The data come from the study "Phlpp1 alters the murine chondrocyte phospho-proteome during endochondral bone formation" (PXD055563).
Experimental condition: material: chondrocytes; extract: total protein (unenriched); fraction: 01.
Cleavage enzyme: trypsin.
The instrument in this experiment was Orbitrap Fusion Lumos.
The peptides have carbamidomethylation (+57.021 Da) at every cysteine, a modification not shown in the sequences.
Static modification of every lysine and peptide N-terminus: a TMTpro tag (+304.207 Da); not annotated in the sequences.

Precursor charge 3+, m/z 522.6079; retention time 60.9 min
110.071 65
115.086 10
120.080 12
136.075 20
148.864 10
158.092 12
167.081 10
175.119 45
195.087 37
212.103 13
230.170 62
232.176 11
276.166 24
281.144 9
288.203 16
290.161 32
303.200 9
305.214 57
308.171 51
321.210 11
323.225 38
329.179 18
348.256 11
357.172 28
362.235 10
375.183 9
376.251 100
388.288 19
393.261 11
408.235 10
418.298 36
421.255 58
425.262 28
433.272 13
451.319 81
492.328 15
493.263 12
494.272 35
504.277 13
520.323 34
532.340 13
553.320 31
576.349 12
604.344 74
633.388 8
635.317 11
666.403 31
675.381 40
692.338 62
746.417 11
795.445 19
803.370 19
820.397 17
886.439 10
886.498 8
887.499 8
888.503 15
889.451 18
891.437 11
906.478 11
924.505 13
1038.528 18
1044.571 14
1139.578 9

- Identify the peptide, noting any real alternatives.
  1) APMAAQGMVETR [confident]

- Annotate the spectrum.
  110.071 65 ?
115.086 10 ?
120.080 12 ?
136.075 20 ?
148.864 10 ?
158.092 12 y1-NH3
167.081 10 ?
175.119 45 y1
195.087 37 ?
212.103 13 ?
230.170 62 ?
232.176 11 ?
276.166 24 y2
281.144 9 ?
288.203 16 ?
290.161 32 ?
303.200 9 ?
305.214 57 cleaved tag
308.171 51 ?
321.210 11 ?
323.225 38 ?
329.179 18 ?
348.256 11 a1
357.172 28 ?
362.235 10 ?
375.183 9 ?
376.251 100 b1
388.288 19 ?
393.261 11 ?
408.235 10 ?
418.298 36 ?
421.255 58 ?
425.262 28 ?
433.272 13 ?
451.319 81 ?
492.328 15 ?
493.263 12 ?
494.272 35 ?
504.277 13 y4
520.323 34 ?
532.340 13 ?
553.320 31 ?
576.349 12 a3
604.344 74 b3
633.388 8 ?
635.317 11 y5
666.403 31 ?
675.381 40 b4
692.338 62 y6
746.417 11 b5
795.445 19 ?
803.370 19 y7-NH3
820.397 17 y7
886.439 10 ?
886.498 8 ?
887.499 8 ?
888.503 15 ?
889.451 18 ?
891.437 11 y8
906.478 11 ?
924.505 13 ?
1038.528 18 ?
1044.571 14 ?
1139.578 9 ?

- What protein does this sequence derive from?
  Guanine nucleotide-binding protein subunit alpha-13 (Gna13, P27601), residues 129 to 140.

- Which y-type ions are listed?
  y1, y2, y4, y5, y6, y7 and y8.

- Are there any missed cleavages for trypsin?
  The peptide contains none.

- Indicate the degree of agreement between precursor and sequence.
  Calc. m/z 522.6082, error -0.5 ppm.